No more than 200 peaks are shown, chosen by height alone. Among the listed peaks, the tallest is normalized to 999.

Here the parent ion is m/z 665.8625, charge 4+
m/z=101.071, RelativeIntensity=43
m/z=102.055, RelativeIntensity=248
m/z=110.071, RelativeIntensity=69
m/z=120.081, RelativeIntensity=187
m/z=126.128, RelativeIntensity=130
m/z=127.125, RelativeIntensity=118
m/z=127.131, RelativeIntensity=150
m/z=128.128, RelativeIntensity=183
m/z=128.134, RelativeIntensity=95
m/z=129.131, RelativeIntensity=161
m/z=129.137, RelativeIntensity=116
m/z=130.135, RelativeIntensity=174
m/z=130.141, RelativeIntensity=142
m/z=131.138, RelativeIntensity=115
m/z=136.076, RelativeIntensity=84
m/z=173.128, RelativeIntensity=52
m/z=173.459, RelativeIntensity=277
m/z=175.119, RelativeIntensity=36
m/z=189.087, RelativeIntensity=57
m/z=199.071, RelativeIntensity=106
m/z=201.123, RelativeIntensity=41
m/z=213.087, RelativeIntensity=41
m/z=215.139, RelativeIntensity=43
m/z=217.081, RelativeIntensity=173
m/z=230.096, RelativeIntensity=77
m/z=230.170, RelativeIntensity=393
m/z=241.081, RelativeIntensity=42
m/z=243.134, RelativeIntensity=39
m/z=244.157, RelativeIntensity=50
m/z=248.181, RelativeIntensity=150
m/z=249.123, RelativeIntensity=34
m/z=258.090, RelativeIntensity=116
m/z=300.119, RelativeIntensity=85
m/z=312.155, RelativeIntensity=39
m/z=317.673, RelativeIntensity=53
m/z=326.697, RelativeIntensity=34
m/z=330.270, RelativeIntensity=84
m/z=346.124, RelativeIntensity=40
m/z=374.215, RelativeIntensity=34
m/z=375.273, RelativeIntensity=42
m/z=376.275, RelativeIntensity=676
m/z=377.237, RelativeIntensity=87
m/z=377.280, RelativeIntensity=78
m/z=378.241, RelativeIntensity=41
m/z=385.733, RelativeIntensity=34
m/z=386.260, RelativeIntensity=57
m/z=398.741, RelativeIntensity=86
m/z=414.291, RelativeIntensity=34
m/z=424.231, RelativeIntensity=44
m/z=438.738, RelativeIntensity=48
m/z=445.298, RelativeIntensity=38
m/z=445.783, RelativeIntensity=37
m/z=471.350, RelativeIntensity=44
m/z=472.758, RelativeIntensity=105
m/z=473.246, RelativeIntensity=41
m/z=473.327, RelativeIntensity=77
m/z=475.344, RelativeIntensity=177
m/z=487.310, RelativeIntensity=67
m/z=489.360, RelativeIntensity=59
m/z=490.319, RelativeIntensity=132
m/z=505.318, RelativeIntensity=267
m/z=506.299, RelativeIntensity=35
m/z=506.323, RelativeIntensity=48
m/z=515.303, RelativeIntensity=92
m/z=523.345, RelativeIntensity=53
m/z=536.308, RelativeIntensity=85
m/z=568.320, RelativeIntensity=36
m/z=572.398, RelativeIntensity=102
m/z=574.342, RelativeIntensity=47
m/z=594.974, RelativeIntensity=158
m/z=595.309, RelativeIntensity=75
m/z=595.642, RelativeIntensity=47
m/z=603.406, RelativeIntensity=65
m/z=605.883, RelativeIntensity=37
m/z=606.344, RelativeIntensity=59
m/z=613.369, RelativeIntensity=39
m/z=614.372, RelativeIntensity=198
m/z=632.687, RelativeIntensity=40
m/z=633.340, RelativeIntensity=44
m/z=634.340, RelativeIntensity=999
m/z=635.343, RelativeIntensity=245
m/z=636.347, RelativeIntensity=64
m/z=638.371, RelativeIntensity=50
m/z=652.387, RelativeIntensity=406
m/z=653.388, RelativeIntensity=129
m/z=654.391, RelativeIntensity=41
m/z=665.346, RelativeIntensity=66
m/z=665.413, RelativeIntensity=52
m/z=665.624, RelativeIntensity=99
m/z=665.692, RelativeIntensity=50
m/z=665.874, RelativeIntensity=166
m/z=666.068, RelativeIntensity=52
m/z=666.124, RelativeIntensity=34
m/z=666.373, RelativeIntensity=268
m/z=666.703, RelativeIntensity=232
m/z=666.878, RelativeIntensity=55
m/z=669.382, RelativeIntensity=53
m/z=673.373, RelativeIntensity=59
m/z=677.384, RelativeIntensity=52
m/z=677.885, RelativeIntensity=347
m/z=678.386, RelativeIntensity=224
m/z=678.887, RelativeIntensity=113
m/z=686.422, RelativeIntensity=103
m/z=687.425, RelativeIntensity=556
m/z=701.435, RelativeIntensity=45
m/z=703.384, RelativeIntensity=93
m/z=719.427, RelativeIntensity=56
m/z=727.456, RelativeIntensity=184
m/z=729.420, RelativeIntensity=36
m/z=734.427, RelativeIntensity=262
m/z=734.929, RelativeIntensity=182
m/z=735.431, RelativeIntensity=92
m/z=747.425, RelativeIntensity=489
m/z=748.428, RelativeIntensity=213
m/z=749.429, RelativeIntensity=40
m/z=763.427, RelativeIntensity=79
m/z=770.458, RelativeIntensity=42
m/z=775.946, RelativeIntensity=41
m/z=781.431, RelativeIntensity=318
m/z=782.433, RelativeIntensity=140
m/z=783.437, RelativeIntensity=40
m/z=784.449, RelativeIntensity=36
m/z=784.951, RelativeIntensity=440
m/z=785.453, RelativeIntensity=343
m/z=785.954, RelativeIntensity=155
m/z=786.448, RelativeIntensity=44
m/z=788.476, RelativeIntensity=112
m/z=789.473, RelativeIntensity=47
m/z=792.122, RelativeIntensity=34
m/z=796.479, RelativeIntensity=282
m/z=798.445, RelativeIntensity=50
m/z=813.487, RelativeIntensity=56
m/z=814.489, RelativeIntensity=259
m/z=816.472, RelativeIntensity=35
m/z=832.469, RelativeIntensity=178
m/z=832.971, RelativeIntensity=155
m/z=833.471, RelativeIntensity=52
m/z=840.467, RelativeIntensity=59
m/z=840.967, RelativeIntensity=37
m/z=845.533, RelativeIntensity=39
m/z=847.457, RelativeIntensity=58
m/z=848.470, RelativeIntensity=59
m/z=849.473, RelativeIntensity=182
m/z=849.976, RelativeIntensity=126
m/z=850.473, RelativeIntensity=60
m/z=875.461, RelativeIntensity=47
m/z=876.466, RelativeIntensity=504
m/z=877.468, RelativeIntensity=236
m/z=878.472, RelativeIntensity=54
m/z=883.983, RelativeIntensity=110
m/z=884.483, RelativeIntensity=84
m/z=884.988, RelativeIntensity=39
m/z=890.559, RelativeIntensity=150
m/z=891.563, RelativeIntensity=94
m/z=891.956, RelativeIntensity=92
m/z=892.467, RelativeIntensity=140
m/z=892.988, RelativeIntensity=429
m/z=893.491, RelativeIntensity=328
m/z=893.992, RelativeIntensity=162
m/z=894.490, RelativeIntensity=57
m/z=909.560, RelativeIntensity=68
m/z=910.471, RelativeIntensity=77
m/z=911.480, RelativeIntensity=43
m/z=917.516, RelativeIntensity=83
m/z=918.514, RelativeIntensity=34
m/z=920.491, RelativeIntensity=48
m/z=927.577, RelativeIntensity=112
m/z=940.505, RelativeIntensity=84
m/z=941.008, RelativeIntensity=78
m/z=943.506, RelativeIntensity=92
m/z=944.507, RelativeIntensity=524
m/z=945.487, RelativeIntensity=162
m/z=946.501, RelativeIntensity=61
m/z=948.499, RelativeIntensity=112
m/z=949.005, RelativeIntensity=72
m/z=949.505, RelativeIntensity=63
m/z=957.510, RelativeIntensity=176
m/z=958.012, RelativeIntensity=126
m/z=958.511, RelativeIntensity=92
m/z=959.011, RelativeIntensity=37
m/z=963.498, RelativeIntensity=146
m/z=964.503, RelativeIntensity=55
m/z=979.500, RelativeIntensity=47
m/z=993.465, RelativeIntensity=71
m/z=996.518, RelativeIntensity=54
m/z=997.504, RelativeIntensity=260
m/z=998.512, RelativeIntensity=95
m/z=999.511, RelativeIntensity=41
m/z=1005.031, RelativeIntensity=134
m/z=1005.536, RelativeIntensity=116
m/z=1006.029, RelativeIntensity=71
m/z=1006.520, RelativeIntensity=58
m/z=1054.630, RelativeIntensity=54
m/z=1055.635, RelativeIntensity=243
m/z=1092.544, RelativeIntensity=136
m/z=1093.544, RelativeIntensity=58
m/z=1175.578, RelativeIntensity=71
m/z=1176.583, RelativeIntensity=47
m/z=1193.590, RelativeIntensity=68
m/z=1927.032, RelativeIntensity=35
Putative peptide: (+229.16)-FQELESETLK(+229.16)SEEFQ(+0.98)K(+229.16) [99%]
Mods: a TMT 6/10/11-plex tag on the N-terminus, a TMT 6/10/11-plex tag on K10, deamidation on Q15 and a TMT 6/10/11-plex tag on K16
Formula: C111[13C]12H193N22[15N]3O39
Theoretical neutral mass: 2659.4201 Da
Mass error: +0.3 ppm
Explained intensity: 67%
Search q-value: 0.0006
Protein: Prostatic acid phosphatase (ACP3, P15309)
Location: 164-179
Taxon: Homo sapiens
Neutral mass: 2659.421 Da
Residues whose order the peaks leave open: Q2-E3
Interpreted peaks:
101.071: Imm-Q
102.055: Imm-E
120.081: Imm-F
126.128: reporter ion
127.125: reporter ion
127.131: reporter ion
128.128: reporter ion
128.134: reporter ion
129.131: reporter ion
129.137: reporter ion
130.135: reporter ion
130.141: reporter ion
131.138: reporter ion
189.087: int. ES-28
199.071: int. ES-18
215.139: int. TL
217.081: int. ES
230.170: cleaved tag
243.134: int. EL
326.697: y3^2+
346.124: int. ESE
376.275: y1
377.237: b1
377.280: y1 isotope
378.241: b1 isotope
445.298: int. K(+229.16)S
471.350: int. LK(+229.16)
487.310: y2-18
505.318: y2
506.323: y2 isotope
572.398: int. TLK(+229.16)
574.342: int. K(+229.16)SE
606.344: a3
634.340: b3
635.343: b3 isotope
636.347: b3 2nd isotope
652.387: y3
653.388: y3 isotope
654.391: y3 2nd isotope
677.885: y7^2+
678.386: y7^2+ isotope
678.887: y7^2+ 2nd isotope
687.425: int. LK(+229.16)SE
701.435: int. ETLK(+229.16)
703.384: int. K(+229.16)SEE
719.427: a4
729.420: b4-18
734.427: y8^2+
734.929: y8^2+ isotope
735.431: y8^2+ 2nd isotope
747.425: b4
748.428: b4 isotope
749.429: b4 2nd isotope
775.946: y9-18^2+
781.431: y4
782.433: y4 isotope
783.437: y4 2nd isotope
784.951: y9^2+
785.453: y9^2+ isotope
785.954: y9^2+ 2nd isotope
786.448: y9^2+ 3rd isotope
832.469: b10^2+
832.971: b10^2+ isotope
833.471: b10^2+ 2nd isotope
840.467: y10-18^2+
840.967: y10-18^2+ isotope
848.470: a5
849.473: y10^2+
849.976: y10^2+ isotope
850.473: y10^2+ 2nd isotope
876.466: b5
877.468: b5 isotope
878.472: b5 2nd isotope
883.983: y11-18^2+
884.483: y11-18^2+ isotope
884.988: y11-18^2+ 2nd isotope
892.467: y5-18
892.988: y11^2+
893.491: y11^2+ isotope
893.992: y11^2+ 2nd isotope
894.490: y11^2+ 3rd isotope
910.471: y5
911.480: y5 isotope
940.505: b12^2+
941.008: b12^2+ isotope
945.487: b6-18
948.499: y12-18^2+
949.005: y12-18^2+ isotope
949.505: y12-18^2+ 2nd isotope
957.510: y12^2+
958.012: y12^2+ isotope
958.511: y12^2+ 2nd isotope
959.011: y12^2+ 3rd isotope
963.498: b6
964.503: b6 isotope
979.500: y6-18
996.518: b13-17^2+
997.504: y6
998.512: y6 isotope
999.511: y6 2nd isotope
1005.031: b13^2+
1005.536: b13^2+ isotope
1092.544: b7
1093.544: b7 isotope
1175.578: b8-18
1176.583: b8-18 isotope
1193.590: b8

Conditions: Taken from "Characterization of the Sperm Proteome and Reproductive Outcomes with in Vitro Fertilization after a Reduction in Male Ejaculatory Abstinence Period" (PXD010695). The origin of the sample is Homo sapiens. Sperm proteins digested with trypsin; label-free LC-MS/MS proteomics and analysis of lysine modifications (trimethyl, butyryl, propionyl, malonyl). Conditions of this sample: material: sperm from semen; clinical group: normal. Proteins were cut into peptides with trypsin. Acquisition: HCD on Orbitrap Fusion.